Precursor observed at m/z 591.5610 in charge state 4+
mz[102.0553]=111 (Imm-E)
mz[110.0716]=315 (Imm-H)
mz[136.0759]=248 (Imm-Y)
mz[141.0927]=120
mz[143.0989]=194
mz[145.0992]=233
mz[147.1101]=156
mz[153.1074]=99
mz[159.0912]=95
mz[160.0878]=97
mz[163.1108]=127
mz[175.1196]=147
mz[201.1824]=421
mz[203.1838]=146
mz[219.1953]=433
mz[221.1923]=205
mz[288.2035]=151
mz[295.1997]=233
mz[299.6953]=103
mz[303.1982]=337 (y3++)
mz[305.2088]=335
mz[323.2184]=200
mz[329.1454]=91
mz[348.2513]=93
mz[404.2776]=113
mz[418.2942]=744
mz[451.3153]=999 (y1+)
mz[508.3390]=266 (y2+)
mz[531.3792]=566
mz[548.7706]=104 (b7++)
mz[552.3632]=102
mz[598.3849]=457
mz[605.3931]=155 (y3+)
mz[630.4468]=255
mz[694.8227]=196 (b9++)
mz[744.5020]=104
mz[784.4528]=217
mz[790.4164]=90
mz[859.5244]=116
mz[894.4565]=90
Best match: (itraq8)-DYFGAHTYELADAPGK(itraq8)
Conf.: 90%
Theoretical neutral mass: 2362.2055 Da
Explained intensity: 29%
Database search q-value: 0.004
Protein's organism: Penaeus vannamei
Observed mass: 2362.215 Da
Order not shown by the fragments: D1-T7, Y8-E9, L10-A13

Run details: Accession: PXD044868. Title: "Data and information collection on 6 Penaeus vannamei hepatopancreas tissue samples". The analysed material came from Penaeus vannamei. Sample details: material: hepatopancreas; treatment: white spot syndrome virus infection; time: 12 h post infection. Cleavage enzyme: trypsin. Data were collected on Q Exactive HF.